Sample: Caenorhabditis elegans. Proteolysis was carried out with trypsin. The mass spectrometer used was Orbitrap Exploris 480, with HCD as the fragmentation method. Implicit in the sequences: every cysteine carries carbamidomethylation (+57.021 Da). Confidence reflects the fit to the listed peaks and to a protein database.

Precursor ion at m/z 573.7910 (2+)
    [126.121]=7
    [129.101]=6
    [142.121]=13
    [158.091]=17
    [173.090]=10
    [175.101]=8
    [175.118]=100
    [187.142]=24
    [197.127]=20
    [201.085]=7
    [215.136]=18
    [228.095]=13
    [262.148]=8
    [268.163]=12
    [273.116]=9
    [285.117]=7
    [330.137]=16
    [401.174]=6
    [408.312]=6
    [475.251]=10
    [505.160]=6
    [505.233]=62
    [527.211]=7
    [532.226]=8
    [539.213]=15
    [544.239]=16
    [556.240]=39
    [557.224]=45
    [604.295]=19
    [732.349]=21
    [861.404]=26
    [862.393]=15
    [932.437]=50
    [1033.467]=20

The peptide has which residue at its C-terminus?
The residue is arginine (R).

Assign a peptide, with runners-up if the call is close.
  ITAEQENVSR - near certain

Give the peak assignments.
y1-NH3+ 158.091; internal-TA 173.090; y1+ 175.118; a2+ 187.142; b2-H2O+ 197.127; internal-AE 201.085; b2+ 215.136; y2+ 262.148; b3-H2O+ 268.163; y4+ 475.251; y5+ 604.295; y6+ 732.349; y7+ 861.404; y8+ 932.437; y9+ 1033.467

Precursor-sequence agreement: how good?
The mass error is -0.2 ppm, as the calculated m/z is 573.7911.

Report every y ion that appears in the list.
y1, y2, y4, y5, y6, y7, y8 and y9.